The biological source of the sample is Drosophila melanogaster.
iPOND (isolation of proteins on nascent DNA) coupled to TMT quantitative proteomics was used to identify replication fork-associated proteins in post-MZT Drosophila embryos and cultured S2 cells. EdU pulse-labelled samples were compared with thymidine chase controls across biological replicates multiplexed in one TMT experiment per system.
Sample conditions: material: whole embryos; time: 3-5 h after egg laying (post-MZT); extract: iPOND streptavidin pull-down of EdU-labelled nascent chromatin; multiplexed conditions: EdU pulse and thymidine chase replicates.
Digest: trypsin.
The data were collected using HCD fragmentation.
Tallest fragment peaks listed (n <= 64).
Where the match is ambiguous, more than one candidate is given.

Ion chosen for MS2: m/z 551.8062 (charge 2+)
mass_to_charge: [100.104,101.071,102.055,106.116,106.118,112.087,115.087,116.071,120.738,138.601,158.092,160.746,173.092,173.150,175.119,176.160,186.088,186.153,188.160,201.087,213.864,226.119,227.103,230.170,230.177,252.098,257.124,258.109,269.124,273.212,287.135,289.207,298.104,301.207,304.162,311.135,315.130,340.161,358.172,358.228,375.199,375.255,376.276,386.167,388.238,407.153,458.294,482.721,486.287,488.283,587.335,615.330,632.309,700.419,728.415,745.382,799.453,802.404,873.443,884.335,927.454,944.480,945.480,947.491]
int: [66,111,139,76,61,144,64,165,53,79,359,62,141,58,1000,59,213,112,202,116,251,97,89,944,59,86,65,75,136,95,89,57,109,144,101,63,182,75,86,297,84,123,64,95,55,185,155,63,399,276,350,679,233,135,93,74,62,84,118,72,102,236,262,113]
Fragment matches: 175.12 y1, 304.16 y2, 375.20 y3, 488.28 y4, 745.38 y6, 802.40 y7, 301.21 b1, 358.23 b2, 486.29 b3, 615.33 b4, 728.42 b5, 799.45 b6, 158.09 y1-NH3, 287.14 y2-NH3, 358.17 y3-NH3, 273.21 a1, 458.29 a3, 587.34 a4, 700.42 a5, 315.13 int. GQE, 101.07 immonium Q, 102.06 immonium E, 112.09 immonium R-NH3, 230.17 whole tag
Top candidate: (tmt)-AGQEIAER
Confidence: 99%
Runners-up: none found
Modifications: a TMT 6/10/11-plex tag on the N-terminus | Elemental formula: C43[13C]4H80N13[15N]O16 | Precursor mass error: -0.3 ppm | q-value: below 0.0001 | Species: Drosophila melanogaster | Residues the ladder does not order: none